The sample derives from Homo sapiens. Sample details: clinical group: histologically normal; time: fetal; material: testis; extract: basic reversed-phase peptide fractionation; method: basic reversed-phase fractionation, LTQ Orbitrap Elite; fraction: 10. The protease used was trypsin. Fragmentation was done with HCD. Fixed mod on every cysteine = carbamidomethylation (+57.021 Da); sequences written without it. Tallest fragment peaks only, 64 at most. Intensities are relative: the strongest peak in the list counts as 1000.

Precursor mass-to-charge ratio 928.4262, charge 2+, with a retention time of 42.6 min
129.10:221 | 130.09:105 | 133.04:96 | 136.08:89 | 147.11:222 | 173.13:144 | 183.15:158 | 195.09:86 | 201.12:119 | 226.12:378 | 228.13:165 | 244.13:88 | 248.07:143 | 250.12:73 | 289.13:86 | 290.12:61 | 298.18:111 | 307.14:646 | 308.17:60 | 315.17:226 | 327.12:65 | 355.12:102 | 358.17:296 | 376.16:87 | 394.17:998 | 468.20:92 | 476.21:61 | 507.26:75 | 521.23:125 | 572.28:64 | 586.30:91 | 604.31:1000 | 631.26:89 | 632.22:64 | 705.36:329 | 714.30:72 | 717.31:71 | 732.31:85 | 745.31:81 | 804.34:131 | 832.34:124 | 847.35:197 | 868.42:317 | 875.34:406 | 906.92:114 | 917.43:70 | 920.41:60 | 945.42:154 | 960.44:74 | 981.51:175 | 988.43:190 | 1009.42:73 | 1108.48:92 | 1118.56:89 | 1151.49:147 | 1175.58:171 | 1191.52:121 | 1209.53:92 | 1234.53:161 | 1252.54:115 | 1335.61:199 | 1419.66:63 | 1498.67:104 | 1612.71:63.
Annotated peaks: y1 147.11, y2 307.14, y3 394.17, y4 507.26, y5 604.31, y6 705.36, y7 868.42, y8 981.51, y9 1118.56, y10 1175.58, y11 1335.61, y12 1498.67, y13 1612.71, b2 244.13, b3 358.17, b4 521.23, b7 875.34, b8 988.43, b9 1151.49, b10 1252.54, y1-H2O 129.10, y1-NH3 130.09, y2-H2O 289.13, y2-NH3 290.12, y3-H2O 376.16, y5-H2O 586.30, b2-H2O 226.12, b10-H2O 1234.53, a7 847.35, a8 960.44, int IS-CO 173.13, int GH 195.09, int IS 201.12, int LN 228.13, int SC 248.07, int PIS 298.18, int GHI 308.17, int CGH 355.12, int CGHI 468.20, immonium C(cam) 133.04, immonium Y 136.08
Top candidate: [Carbamyl]-SLNYCGHIYTPISCK
Confidence: almost certain, 99%
Could also be: none in contention
Modified residues: carbamylation on the N-terminus | Theoretical neutral mass: 1854.8393 Da | Precursor error: -0.8 ppm | From protein: Ubiquitin carboxyl-terminal hydrolase 7 (USP7, Q93009) | Measured neutral mass: 1854.838 Da | Residues the ladder does not order: S1-L2